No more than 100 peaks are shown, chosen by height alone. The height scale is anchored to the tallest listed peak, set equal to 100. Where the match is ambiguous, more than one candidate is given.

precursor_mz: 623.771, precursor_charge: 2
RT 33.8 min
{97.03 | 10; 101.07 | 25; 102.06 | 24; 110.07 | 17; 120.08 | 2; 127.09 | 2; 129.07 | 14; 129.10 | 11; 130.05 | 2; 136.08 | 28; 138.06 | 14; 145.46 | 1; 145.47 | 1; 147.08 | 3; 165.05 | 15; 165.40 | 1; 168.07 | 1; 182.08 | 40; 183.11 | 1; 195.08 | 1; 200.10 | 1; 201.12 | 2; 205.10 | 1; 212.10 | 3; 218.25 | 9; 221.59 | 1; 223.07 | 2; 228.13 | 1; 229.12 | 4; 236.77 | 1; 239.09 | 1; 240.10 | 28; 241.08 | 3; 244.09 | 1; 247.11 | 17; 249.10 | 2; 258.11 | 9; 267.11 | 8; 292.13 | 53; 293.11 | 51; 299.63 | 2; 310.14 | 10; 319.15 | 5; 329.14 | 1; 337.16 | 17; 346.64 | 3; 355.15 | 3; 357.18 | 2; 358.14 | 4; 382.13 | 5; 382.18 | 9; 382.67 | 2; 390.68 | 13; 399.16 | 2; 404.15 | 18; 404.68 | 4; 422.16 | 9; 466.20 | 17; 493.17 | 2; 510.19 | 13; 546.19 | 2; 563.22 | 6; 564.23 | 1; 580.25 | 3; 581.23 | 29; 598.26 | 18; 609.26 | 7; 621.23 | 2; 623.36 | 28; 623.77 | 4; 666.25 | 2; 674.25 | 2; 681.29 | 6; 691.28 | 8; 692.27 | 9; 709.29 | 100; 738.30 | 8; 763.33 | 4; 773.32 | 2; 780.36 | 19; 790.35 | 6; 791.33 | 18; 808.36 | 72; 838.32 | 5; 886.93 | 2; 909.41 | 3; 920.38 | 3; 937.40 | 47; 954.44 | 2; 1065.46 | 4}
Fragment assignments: b6 (709.29), b7 (808.36), y2-H2O (292.13), y2-NH3 (293.11), b8 (937.40), y1 (182.08), b5 (581.23), internal-EQ-H2O (240.10), Y immonium (136.08), Q immonium (101.07), E immonium (102.06), a7 (780.36), b7-NH3 (791.33), b4 (466.20), H immonium (110.07), b3 (337.16), internal-QHED (510.19), y2 (310.14), y3-NH3 (422.16), internal-EQ (258.11), internal-HE (267.11), b6-H2O (691.28), b5-H2O (563.22), a6 (681.29), b7-H2O (790.35), b3-H2O (319.15), internal-VE (229.12), prec 2+ (623.77), b9 (1065.46), b7 2+ (404.68), a8 (909.41), b8-NH3 (920.38), b6 2+ (355.15), b6-NH3 2+ (346.64), internal-VE-CO (201.12), internal-QVE (357.18), internal-HE-H2O (249.10), b2 (200.10), internal-DQ (244.09), internal-QV (228.13), b5-H2O 13C (564.23)
Peptide: AQHEDQVEQY, 99%
Elemental formula: C52H75N15O21
Calculated monoisotopic mass: 1245.5262 Da
Intensity explained: 72%
Cleavages seen: 8 of 9
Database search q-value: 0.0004
Residues the ladder does not order: A1-Q2

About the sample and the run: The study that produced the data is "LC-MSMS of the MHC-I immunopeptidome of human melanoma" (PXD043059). The biological material was derived from Homo sapiens. Sample conditions: extract: MHC class I immunoprecipitated peptides. The peptides under study were measured in the absence of a protease digestion step. The data come from orbitrap.